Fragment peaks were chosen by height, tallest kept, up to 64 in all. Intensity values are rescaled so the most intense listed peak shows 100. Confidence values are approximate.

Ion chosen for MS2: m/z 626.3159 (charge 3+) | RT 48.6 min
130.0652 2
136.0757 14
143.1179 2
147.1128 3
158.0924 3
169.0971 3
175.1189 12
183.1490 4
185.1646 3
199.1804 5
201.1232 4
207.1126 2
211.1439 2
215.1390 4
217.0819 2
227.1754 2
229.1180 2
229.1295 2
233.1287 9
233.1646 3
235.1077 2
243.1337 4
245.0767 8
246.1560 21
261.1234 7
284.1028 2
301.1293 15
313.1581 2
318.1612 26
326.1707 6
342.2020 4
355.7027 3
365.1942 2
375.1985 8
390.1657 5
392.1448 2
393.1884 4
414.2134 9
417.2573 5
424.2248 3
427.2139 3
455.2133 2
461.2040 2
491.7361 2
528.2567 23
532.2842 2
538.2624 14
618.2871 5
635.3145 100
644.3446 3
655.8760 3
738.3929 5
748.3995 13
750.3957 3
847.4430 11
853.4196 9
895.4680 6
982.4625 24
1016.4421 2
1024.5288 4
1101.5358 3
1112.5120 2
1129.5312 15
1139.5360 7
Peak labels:
175.1189  y1
246.1560  y2
375.1985  y3
538.2624  y4
635.3145  y5
318.1612  y5^2
748.3995  y6
895.4680  y7
1139.5360  y9
301.1293  b2
414.2134  b3
528.2567  b4
313.1581  b5^2
738.3929  b6
853.4196  b7
427.2139  b7^2
982.4625  b8
491.7361  b8^2
1129.5312  b9
158.0924  y1-NH3
229.1295  y2-NH3
261.1234  y4-NH3^2
618.2871  y5-NH3
1112.5120  b9-NH3
1101.5358  a9
183.1490  int PL-CO
201.1232  int LD-CO
211.1439  int PL
217.0819  int DE-CO
229.1180  int LD
245.0767  int DE
326.1707  int PLD
365.1942  int HIN
390.1657  int PYE
392.1448  int DEF
455.2133  int PLDE
461.2040  int PYEA
136.0757  Imm-Y
Interpretation: YHINPLDEFLPYEAR
Confidence: 99%
Other possibilities: none close
Modifications: none | Chemical formula: C88H125N21O25 | Calculated monoisotopic mass: 1875.9155 Da | Explained intensity: 81% | Cleavages seen: 13 of 14 | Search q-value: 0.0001 | Protein match: Succinate--CoA ligase [ADP-forming] subunit beta (sucC, O27115) | Residues: 138-152 | Species: Methanothermobacter thermautotrophicus | Order taken from the database: Y1-H2

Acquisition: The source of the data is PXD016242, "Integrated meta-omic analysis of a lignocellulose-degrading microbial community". The sample: organism: SEM1b microbial consortium (Ruminiclostridium thermocellum, Coprothermobacter proteolyticus, Methanothermobacter thermautotrophicus and others); material: cells from culture; medium: spruce cellulose medium; time: 23 h. Digestion protease: trypsin. Instrument used: Q Exactive. Fragmentation used: HCD.